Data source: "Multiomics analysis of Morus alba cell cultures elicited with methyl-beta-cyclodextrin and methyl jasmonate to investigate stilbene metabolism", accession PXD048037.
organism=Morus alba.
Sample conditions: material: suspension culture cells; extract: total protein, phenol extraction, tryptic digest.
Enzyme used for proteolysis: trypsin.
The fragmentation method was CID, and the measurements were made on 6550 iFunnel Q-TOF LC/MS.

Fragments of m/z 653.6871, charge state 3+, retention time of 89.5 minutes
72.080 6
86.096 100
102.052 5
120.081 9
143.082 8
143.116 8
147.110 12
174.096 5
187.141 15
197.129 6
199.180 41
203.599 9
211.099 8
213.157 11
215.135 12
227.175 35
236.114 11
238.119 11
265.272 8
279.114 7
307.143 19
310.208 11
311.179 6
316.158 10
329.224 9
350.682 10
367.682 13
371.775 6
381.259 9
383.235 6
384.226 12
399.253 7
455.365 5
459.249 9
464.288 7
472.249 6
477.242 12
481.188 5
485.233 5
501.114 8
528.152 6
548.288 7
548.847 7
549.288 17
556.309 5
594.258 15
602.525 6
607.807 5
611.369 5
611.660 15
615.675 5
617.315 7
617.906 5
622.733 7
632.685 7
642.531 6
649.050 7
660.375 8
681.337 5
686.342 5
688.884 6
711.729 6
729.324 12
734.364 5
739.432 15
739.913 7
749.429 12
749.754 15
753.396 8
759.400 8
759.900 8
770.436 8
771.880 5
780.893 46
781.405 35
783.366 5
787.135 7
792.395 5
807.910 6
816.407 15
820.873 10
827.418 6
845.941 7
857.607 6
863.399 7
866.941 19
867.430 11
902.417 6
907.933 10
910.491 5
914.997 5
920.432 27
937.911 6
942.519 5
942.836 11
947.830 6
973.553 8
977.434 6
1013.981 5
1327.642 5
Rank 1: LITAPSAK[Carbamyl]TLGEWAGLC[Carbamidomethyl]K
Probability correct: 0.25
Neutral mass: 1958.039 Da
Explained peaks:
147.110: y1 +K
307.143: y2 +C[Carbamidomethyl]
477.242: y4 +GL
548.288: y5 +A
734.364: y6 +W
367.682: y6^2
863.399: y7 +E
920.432: y8 +G
780.893: y14^2
816.407: y15^2 +A
866.941: y16^2 +T
227.175: b2 +LI
399.253: b4 +TA
902.417: y8-H2O
771.880: y14-H2O^2
807.910: y15-NH3^2
310.208: b3-H2O
199.180: a2
86.096: imm. L/I